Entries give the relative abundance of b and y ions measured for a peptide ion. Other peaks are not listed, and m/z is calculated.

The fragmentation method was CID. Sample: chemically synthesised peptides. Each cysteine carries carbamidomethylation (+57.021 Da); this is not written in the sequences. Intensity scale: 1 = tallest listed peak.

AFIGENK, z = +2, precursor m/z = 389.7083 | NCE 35
147.113 0.10 (y1)
219.113 0.49 (b2)
224.114 0.01 (y4^2+)
261.156 0.10 (y2)
280.656 0.12 (y5^2+)
332.197 0.28 (b3)
354.190 0.09 (y6^2+)
389.218 0.01 (b4)
390.198 0.01 (y3)
447.220 0.58 (y4)
518.261 0.04 (b5)
560.304 1.00 (y5)
632.304 0.04 (b6)
707.372 0.01 (y6)

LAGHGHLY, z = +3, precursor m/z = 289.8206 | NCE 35
182.081 0.06 (y1)
185.128 0.02 (b2)
190.108 0.01 (b4^2+)
242.150 0.01 (b3)
245.126 0.01 (y4^2+)
287.148 0.01 (b6^2+)
295.165 0.02 (y2)
313.656 0.03 (y5^2+)
342.167 0.12 (y6^2+)
343.690 0.10 (b7^2+)
377.685 1.00 (y7^2+)
432.224 0.01 (y3)
436.230 0.01 (b5)
489.246 0.01 (y4)
573.289 0.01 (b6)
683.326 0.01 (y6)

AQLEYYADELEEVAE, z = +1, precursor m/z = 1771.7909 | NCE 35
605.293 0.01 (b5)
689.335 0.01 (y6)
768.356 0.03 (b6)
818.378 0.01 (y7)
839.393 0.04 (b7)
933.405 0.01 (y8)
954.420 0.05 (b8)
1004.442 0.01 (y9)
1083.463 0.11 (b9)
1167.505 0.03 (y10)
1196.547 0.18 (b10)
1325.590 0.21 (b11)
1330.568 0.01 (y11)
1454.632 0.42 (b12)
1459.611 0.01 (y12)
1553.701 1.00 (b13)
1572.695 0.01 (y13)
1624.738 0.48 (b14)

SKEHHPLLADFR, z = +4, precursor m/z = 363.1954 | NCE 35
161.417 0.03 (b4^3+)
161.597 0.03 (y2^2+)
173.092 0.03 (b3^2+)
175.119 0.09 (y1)
207.103 0.02 (b5^3+)
216.134 0.02 (b2)
219.111 0.19 (y3^2+)
239.454 0.01 (b6^3+)
241.622 0.01 (b4^2+)
254.629 0.20 (y4^2+)
277.149 0.10 (b7^3+)
310.151 0.07 (b5^2+)
311.171 0.21 (y5^2+)
314.843 0.30 (b8^3+)
322.187 0.43 (y2)
323.515 0.10 (y8^3+)
338.522 0.74 (b9^3+)
345.177 0.46 (b3)
358.677 0.01 (b6^2+)
367.713 0.01 (y6^2+)
369.202 0.02 (y9^3+)
376.865 0.65 (b10^3+)
415.219 0.86 (b7^2+)
416.240 0.38 (y7^2+)
437.214 0.70 (y3)
471.761 1.00 (b8^2+)
482.236 0.03 (b4)
484.769 0.02 (y8^2+)
507.280 0.42 (b9^2+)
508.251 0.42 (y4)
553.299 0.01 (y9^2+)
564.793 0.08 (b10^2+)
619.295 0.01 (b5)
621.336 0.03 (y5)
638.328 0.01 (b11^2+)
681.867 0.01 (y11^2+)
716.347 0.01 (b6)
734.420 0.01 (y6)

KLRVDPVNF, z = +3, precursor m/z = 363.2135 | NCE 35
166.086 0.11 (y1)
242.186 0.01 (b2)
249.182 0.01 (b4^2+)
280.129 0.02 (y2)
306.695 0.01 (b5^2+)
355.221 0.01 (b6^2+)
379.198 0.01 (y3)
398.287 0.01 (b3)
404.756 0.29 (b7^2+)
461.777 1.00 (b8^2+)
476.250 0.01 (y4)
497.356 0.01 (b4)
591.277 0.01 (y5)
612.383 0.01 (b5)
709.436 0.01 (b6)

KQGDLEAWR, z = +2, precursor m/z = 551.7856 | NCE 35
175.119 0.04 (y1)
215.108 0.01 (b4^2+)
257.161 0.05 (b2)
271.650 0.01 (b5^2+)
281.143 0.01 (y4^2+)
314.182 0.01 (b3)
336.172 0.01 (b6^2+)
337.685 0.01 (y5^2+)
361.198 0.08 (y2)
371.690 0.01 (b7^2+)
395.198 0.01 (y6^2+)
423.709 0.01 (y7^2+)
429.209 0.16 (b4)
432.235 0.30 (y3)
464.730 0.01 (b8^2+)
487.738 0.09 (y8^2+)
542.293 0.18 (b5)
561.278 0.14 (y4)
671.336 0.10 (b6)
674.362 0.44 (y5)
742.373 0.04 (b7)
789.389 0.08 (y6)
846.410 0.89 (y7)
928.452 0.05 (b8)
974.469 1.00 (y8)

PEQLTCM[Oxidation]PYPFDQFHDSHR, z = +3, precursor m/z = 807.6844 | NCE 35
227.103 0.02 (b2)
257.622 0.01 (y4^2+)
312.178 0.04 (y2)
326.152 0.05 (y5^2+)
355.161 0.18 (b3)
399.210 0.15 (y3)
463.715 0.07 (y7^2+)
468.245 0.12 (b4)
514.237 0.11 (y4)
521.228 0.06 (y8^2+)
569.293 0.13 (b5)
643.289 0.49 (y10^2+)
651.296 0.16 (y5)
724.821 0.11 (y11^2+)
729.324 0.11 (b6)
773.347 0.59 (y12^2+)
798.364 1.00 (y6)
846.865 0.21 (y13^2+)
876.359 0.13 (b7)
926.880 0.26 (y14^2+)
954.408 0.04 (b15^2+)
973.412 0.04 (b8)
1011.922 0.07 (b16^2+)
1033.946 0.42 (y16^2+)
1041.450 0.09 (y8)
1097.975 0.13 (y17^2+)
1123.967 0.05 (b18^2+)
1136.475 0.11 (b9)
1188.518 0.03 (y9)
1285.571 0.24 (y10)
1380.596 0.03 (b11)
1448.634 0.01 (y11)
1495.623 0.03 (b12)
1545.687 0.01 (y12)
1623.682 0.02 (b13)

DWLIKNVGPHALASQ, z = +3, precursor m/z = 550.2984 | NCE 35
234.108 0.09 (y2)
302.114 0.10 (b2)
305.146 0.02 (y3)
328.692 0.01 (b5^2+)
362.193 0.01 (y7^2+)
390.704 0.01 (y8^2+)
415.198 0.09 (b3)
418.230 0.01 (y4)
435.248 0.01 (b7^2+)
440.238 0.01 (y9^2+)
463.758 0.07 (b8^2+)
489.267 0.01 (y5)
512.285 0.02 (b9^2+)
528.282 0.10 (b4)
561.307 0.02 (y11^2+)
580.814 0.01 (b10^2+)
616.333 0.02 (b11^2+)
617.849 0.06 (y12^2+)
626.326 0.01 (y6)
656.377 0.04 (b5)
672.875 0.20 (b12^2+)
674.391 0.21 (y13^2+)
708.393 0.81 (b13^2+)
723.378 0.02 (y7)
751.909 1.00 (b14^2+)
767.430 0.01 (y14^2+)
770.420 0.01 (b6)
780.400 0.02 (y8)
869.488 0.01 (b7)
879.468 0.01 (y9)
926.509 0.01 (b8)

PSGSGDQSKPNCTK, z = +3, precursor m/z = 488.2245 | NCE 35
147.113 0.03 (y1)
185.092 0.07 (b2)
248.160 0.05 (y2)
310.147 0.02 (y5^2+)
329.146 0.01 (b4)
374.195 0.04 (y6^2+)
386.167 0.01 (b5)
408.191 0.11 (y3)
481.740 0.20 (y8^2+)
501.194 0.06 (b6)
611.280 0.11 (y11^2+)
619.287 0.27 (y5)
629.253 0.02 (b7)
639.791 0.54 (y12^2+)
683.307 1.00 (y13^2+)
716.285 0.04 (b8)
844.380 0.02 (b9)
962.472 0.02 (y8)

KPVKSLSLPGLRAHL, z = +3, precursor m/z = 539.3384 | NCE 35
163.115 0.01 (b3^2+)
170.603 0.01 (y3^2+)
226.155 0.02 (b2)
227.163 0.01 (b4^2+)
248.653 0.01 (y4^2+)
269.161 0.02 (y2)
270.679 0.01 (b5^2+)
327.221 0.02 (b6^2+)
333.706 0.01 (y6^2+)
340.198 0.02 (y3)
370.737 0.01 (b7^2+)
427.279 0.15 (b8^2+)
438.774 0.07 (y8^2+)
453.318 0.06 (b4)
475.805 0.13 (b9^2+)
482.290 0.05 (y9^2+)
496.299 1.00 (y4)
504.316 0.05 (b10^2+)
540.350 0.01 (b5)
560.858 0.01 (b11^2+)
582.348 0.07 (y11^2+)
609.383 0.06 (y5)
638.909 0.04 (b12^2+)
646.396 0.07 (y12^2+)
653.434 0.07 (b6)
666.405 0.18 (y6)
674.427 0.10 (b13^2+)
695.930 0.06 (y13^2+)
740.466 0.04 (b7)
742.957 0.51 (b14^2+)
744.456 0.37 (y14^2+)
763.457 0.61 (y7)
853.551 0.30 (b8)
876.541 0.02 (y8)
950.603 0.02 (b9)
963.573 0.02 (y9)
1007.625 0.01 (b10)
1076.657 0.01 (y10)
1120.709 0.01 (b11)
1163.690 0.01 (y11)
1276.810 0.01 (b12)
1291.784 0.01 (y12)
1347.847 0.01 (b13)

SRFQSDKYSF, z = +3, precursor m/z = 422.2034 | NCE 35
122.574 0.01 (b2^2+)
166.086 0.24 (y1)
196.108 0.01 (b3^2+)
244.140 0.12 (b2)
253.118 0.05 (y2)
260.137 0.19 (b4^2+)
272.642 0.01 (y4^2+)
303.653 0.12 (b5^2+)
330.155 0.02 (y5^2+)
361.167 0.09 (b6^2+)
373.671 0.13 (y6^2+)
391.209 0.05 (b3)
416.182 0.01 (y3)
425.214 0.01 (b7^2+)
437.701 0.01 (y7^2+)
506.746 0.08 (b8^2+)
511.235 0.12 (y8^2+)
519.267 0.12 (b4)
544.277 0.08 (y4)
550.262 1.00 (b9^2+)
589.285 0.01 (y9^2+)
606.299 0.02 (b5)
659.304 0.15 (y5)
721.326 0.02 (b6)
746.336 0.19 (y6)
849.421 0.01 (b7)
874.394 0.01 (y7)

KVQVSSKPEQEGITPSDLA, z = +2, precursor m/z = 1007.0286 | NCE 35
318.166 0.01 (y3)
356.229 0.04 (b3)
405.198 0.01 (y4)
455.298 0.11 (b4)
492.280 0.04 (b9^2+)
502.251 0.67 (y5)
542.330 0.07 (b5)
556.309 0.02 (b10^2+)
603.298 0.44 (y6)
629.362 0.10 (b6)
649.341 0.02 (b12^2+)
716.383 0.02 (y7)
736.367 0.02 (y14^2+)
756.407 0.18 (b14^2+)
757.457 0.65 (b7)
773.404 0.09 (y8)
829.418 0.07 (y16^2+)
848.449 0.14 (b16^2+)
854.509 0.06 (b8)
893.447 0.08 (y17^2+)
902.447 0.11 (y9)
905.963 0.98 (b17^2+)
962.505 1.00 (b18^2+)
983.552 0.16 (b9)
1030.505 0.04 (y10)
1111.611 0.13 (b10)
1159.548 0.01 (y11)
1240.653 0.35 (b11)
1256.600 0.53 (y12)
1297.675 0.07 (b12)
1384.695 0.13 (y13)
1410.759 0.84 (b13)
1471.728 0.10 (y14)
1511.806 0.94 (b14)
1558.760 0.13 (y15)
1608.859 0.01 (b15)
1657.828 0.06 (y16)
1695.891 0.01 (b16)
1785.886 0.03 (y17)
1810.918 0.01 (b17)
1884.955 0.01 (y18)

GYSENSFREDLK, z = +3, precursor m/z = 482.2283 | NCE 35
147.113 0.01 (y1)
221.092 0.09 (b2)
252.637 0.01 (y4^2+)
260.197 0.11 (y2)
308.124 0.02 (b3)
404.222 0.01 (y6^2+)
437.167 0.01 (b4)
447.738 0.01 (y7^2+)
504.759 0.03 (y8^2+)
535.731 0.01 (b9^2+)
551.210 0.01 (b5)
569.280 0.03 (y9^2+)
593.244 0.06 (b10^2+)
612.796 1.00 (y10^2+)
638.242 0.01 (b6)
649.786 0.01 (b11^2+)
785.310 0.01 (b7)
941.411 0.01 (b8)

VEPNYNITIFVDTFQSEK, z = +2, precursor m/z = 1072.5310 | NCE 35
326.171 0.02 (b3)
363.187 0.01 (y3)
440.214 0.02 (b4)
603.277 0.03 (b5)
638.314 0.06 (y5)
657.832 0.05 (y11^2+)
717.320 0.01 (b6)
739.362 0.06 (y6)
830.404 0.06 (b7)
852.928 0.01 (y14^2+)
854.389 0.09 (y7)
953.457 0.12 (y8)
958.475 1.00 (y16^2+)
1022.997 0.13 (y17^2+)
1044.536 0.20 (b9)
1100.526 0.35 (y9)
1191.604 0.05 (b10)
1213.610 0.15 (y10)
1314.658 0.31 (y11)
1427.742 0.05 (y12)
1541.785 0.08 (y13)
1653.816 0.03 (b14)
1781.875 0.04 (b15)
1868.906 0.02 (b16)